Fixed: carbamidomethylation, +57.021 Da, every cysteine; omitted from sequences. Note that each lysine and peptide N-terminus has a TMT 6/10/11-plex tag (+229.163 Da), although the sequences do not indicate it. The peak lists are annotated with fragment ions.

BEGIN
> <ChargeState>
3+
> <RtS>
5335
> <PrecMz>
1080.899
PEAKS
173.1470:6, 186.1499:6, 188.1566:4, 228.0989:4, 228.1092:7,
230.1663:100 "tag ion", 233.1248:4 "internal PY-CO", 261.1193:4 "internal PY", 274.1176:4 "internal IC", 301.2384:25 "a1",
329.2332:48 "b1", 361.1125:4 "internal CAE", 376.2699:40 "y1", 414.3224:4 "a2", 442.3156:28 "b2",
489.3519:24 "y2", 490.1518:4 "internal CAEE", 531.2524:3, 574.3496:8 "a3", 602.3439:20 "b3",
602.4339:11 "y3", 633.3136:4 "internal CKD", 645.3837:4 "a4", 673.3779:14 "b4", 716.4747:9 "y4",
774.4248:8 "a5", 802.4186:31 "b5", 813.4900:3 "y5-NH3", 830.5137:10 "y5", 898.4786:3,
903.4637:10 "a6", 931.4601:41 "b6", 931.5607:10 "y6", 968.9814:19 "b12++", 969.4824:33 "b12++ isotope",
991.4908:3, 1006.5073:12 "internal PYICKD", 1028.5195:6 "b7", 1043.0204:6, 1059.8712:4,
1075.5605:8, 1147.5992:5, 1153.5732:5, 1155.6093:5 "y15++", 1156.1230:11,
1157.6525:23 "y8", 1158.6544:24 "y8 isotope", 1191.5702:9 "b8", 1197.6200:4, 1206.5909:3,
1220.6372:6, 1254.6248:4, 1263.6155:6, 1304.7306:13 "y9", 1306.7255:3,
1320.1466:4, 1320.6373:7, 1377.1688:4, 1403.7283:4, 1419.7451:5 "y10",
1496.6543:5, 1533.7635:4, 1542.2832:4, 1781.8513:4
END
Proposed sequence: VICAEEPYICKDFPETNNILK [confident]
Modified residues: only the fixed ones
Formula: C137[13C]12H237N30[15N]3O42S2
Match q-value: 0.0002
Precursor neutral mass: 3239.675 Da
Stretches of unproven order: I9-K11, P14-E15

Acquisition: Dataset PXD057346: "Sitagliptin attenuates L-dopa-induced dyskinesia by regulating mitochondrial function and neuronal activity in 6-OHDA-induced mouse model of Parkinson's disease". The origin of the sample is Mus musculus. Sample conditions: run type: fraction series; material: striatum; mixed conditions: vehicle + L-dopa and sitagliptin + L-dopa; fraction: fraction 05. Protease used: trypsin. The mass spectrometer used was Orbitrap Exploris 240, with HCD as the fragmentation method.